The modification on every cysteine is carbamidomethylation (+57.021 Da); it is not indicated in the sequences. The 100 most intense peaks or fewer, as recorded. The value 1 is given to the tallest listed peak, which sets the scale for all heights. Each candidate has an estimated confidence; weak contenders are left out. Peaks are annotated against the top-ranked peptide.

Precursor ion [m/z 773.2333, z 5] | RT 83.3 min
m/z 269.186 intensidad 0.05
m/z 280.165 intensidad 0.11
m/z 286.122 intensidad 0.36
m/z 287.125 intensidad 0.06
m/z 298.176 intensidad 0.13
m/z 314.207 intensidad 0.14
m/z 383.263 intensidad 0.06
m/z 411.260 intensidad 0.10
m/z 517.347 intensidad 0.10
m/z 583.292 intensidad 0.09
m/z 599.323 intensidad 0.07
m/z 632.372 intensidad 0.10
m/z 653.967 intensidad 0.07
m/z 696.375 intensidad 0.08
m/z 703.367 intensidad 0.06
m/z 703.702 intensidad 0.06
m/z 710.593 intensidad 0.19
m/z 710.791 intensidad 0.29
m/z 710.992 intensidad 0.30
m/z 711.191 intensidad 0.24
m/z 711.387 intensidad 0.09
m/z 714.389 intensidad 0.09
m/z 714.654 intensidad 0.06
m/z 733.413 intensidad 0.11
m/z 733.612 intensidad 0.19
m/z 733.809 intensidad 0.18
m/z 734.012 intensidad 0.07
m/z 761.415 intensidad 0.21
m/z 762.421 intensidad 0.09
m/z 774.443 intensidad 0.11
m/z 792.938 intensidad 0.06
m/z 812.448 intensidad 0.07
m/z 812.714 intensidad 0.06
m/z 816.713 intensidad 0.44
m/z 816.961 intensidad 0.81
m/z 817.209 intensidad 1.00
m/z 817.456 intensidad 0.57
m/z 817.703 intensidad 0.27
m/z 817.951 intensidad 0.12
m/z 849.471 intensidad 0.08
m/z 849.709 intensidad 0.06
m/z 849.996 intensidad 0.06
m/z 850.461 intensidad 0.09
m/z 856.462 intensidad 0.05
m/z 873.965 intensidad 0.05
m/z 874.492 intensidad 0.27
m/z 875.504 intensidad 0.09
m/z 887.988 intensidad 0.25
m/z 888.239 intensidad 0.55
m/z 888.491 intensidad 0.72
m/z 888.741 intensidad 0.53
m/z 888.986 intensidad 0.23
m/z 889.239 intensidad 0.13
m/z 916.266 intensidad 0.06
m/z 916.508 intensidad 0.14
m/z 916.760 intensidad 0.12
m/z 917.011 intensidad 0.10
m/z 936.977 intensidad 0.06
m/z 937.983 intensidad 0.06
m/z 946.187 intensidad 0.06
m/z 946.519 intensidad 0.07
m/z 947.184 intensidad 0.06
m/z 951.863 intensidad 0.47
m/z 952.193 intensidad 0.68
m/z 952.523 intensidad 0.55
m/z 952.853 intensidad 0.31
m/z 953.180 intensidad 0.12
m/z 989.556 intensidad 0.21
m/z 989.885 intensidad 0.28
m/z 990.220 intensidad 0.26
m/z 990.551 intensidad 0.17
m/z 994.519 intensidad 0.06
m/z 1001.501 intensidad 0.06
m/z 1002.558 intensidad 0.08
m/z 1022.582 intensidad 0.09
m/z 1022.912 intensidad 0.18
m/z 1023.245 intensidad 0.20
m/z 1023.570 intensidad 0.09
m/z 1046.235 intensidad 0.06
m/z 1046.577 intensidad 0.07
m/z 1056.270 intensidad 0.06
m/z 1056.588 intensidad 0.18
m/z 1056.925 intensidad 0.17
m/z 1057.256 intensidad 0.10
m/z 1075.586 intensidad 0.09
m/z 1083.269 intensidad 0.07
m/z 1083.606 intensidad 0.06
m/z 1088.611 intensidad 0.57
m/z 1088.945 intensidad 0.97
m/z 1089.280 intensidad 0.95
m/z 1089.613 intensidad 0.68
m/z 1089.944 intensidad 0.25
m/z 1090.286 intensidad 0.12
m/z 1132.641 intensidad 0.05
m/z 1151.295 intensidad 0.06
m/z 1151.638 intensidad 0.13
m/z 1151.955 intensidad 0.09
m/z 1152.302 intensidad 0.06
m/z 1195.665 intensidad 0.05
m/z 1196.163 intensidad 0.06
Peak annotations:
517.347 → y4
632.372 → y5
761.415 → y6
874.492 → y7
1002.558 → y8
951.863 → y24 3+
989.556 → y25 3+
1022.582 → y26 3+
1056.270 → y27 3+
1088.611 → y28 3+
1151.295 → y30 3+
710.593 → y31 5+
314.207 → b3
411.260 → b4
599.323 → b6
696.375 → b7
916.508 → b25 3+
383.263 → a4
280.165 → internal-PTV-H2O
286.122 → internal-PGM
298.176 → internal-PTV
583.292 → internal-PGMPTV
287.125 → internal-PGM isotope
710.791 → y31 5+ isotope
710.992 → y31 5+ 2nd isotope
711.191 → y31 5+ 3rd isotope
762.421 → y6 isotope
952.193 → y24 3+ isotope
952.523 → y24 3+ 2nd isotope
952.853 → y24 3+ 3rd isotope
989.885 → y25 3+ isotope
990.220 → y25 3+ 2nd isotope
990.551 → y25 3+ 3rd isotope
1022.912 → y26 3+ isotope
1023.245 → y26 3+ 2nd isotope
1088.945 → y28 3+ isotope
1089.280 → y28 3+ 2nd isotope
1089.613 → y28 3+ 3rd isotope
1151.638 → y30 3+ isotope
Likeliest peptide: TVIPGMPTVIPPGLTREQERAYIVQLQIEDLTRK
Match probability: 0.90
Protein match: Splicing factor 1 (SF1, Q15637)
Residues: 31-64
Protein's organism: Homo sapiens
Order not fixed by the main ion series: T1-I3, G5-M6, P11-Q25, L31-K34

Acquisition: The material is from Homo sapiens. The proteins were cleaved with trypsin. Peptides were fragmented with HCD.